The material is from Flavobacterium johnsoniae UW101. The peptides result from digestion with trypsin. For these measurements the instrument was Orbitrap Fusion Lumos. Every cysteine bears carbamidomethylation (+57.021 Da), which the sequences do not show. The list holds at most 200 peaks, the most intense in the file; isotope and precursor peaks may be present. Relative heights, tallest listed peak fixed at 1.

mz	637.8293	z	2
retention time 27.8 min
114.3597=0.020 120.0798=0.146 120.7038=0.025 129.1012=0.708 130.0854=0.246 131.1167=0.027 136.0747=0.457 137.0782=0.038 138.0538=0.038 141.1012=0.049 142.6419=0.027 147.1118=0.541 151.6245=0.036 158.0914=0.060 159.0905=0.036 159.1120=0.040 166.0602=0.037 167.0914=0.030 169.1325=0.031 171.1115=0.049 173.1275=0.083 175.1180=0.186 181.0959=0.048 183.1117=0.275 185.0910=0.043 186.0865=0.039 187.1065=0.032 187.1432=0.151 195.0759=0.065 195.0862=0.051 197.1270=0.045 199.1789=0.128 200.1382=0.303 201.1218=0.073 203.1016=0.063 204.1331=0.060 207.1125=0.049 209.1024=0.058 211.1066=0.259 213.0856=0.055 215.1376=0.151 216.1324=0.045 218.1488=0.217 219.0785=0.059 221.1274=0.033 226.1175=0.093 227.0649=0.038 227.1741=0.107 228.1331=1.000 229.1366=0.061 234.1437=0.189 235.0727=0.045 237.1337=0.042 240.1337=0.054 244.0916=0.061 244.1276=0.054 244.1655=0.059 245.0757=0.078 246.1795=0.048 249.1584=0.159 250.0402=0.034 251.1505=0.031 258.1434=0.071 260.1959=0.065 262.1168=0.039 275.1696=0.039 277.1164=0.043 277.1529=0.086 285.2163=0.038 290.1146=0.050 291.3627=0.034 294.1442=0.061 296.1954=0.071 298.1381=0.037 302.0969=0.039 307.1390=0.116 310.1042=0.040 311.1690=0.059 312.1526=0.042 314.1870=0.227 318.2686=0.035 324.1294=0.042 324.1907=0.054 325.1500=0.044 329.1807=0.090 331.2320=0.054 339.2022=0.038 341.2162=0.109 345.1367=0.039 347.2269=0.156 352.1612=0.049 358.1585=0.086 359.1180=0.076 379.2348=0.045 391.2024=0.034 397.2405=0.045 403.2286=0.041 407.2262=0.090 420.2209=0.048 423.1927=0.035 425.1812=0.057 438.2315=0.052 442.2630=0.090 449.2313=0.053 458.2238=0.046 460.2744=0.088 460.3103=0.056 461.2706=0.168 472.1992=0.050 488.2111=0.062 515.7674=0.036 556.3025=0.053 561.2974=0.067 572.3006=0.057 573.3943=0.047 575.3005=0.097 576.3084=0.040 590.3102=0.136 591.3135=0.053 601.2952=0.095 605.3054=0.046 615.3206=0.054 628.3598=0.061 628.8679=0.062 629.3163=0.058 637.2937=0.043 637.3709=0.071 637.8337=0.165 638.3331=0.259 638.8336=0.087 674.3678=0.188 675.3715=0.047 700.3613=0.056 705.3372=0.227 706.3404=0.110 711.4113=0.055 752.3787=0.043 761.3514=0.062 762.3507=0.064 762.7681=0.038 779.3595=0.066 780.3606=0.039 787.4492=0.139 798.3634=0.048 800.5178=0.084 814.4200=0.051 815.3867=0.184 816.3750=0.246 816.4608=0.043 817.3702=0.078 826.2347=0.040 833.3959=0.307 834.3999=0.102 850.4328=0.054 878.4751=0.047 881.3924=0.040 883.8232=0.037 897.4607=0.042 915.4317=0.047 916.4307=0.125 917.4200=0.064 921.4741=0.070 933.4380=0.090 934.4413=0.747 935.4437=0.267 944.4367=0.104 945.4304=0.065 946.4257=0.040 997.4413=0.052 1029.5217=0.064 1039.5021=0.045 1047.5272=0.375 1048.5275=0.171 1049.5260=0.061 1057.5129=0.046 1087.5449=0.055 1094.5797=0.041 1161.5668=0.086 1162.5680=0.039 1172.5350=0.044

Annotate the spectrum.
* 228.1331 = b2+
* 934.4413 = y8+
* 129.1012 = y1-H2O+
* 147.1118 = y1+
* 1047.5272 = y9+
* 833.3959 = y7+
* 200.1382 = a2+
* 183.1117 = internal LS-H2O
* 935.4437 = y8+ isotope
* 211.1066 = b2-NH3+
* 130.0854 = y1-NH3+
* 816.3750 = y7-NH3+
* 705.3372 = y6+
* 234.1437 = y2+
* 815.3867 = y7-H2O+
* 1048.5275 = y9+ isotope
* 461.2706 = y4+
* 637.8337 = prec++
* 347.2269 = y3+
* 187.1432 = internal LT-CO
* 215.1376 = internal LT
* 590.3102 = y5+
* 916.4307 = y8-H2O+
* 706.3404 = y6+ isotope
* 341.2162 = b3+
* 834.3999 = y7+ isotope
* 442.2630 = b4+
* 329.1807 = internal NLT
* 1161.5668 = y10+
* 173.1275 = internal LS-CO
* 245.0757 = internal DE
* 359.1180 = internal DEN
* 201.1218 = internal LS
* 917.4200 = y8-NH3+
* 1029.5217 = y9-H2O+
* 244.0916 = internal QD
* 1049.5260 = y9+ 2nd isotope
* 229.1366 = b2+ isotope
* 311.1690 = internal NLT-H2O
* 629.3163 = prec-NH3++
* 572.3006 = y5-H2O+
* 324.1907 = b3-NH3+
* 591.3135 = y5+ isotope
* 472.1992 = internal DENL
* 458.2238 = internal LTQD
* 216.1324 = y2-H2O+
* 197.1270 = internal LT-H2O
* 1162.5680 = y10+ isotope
* 345.1367 = internal TQD
* 227.0649 = internal DE-H2O

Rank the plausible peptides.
{"LNLTQDENLSK": "99%"}

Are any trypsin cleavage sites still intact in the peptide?
No, none.

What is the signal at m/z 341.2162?
For m/z 341.2162, the assignment is b3+: the first 3 residues (LNL), charge 1+.

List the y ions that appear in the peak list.
y1, y2, y3, y4, y5, y6, y7, y8, y9 and y10.

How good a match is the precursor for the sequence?
The m/z calculates to 637.8330, so the error is -5.8 ppm.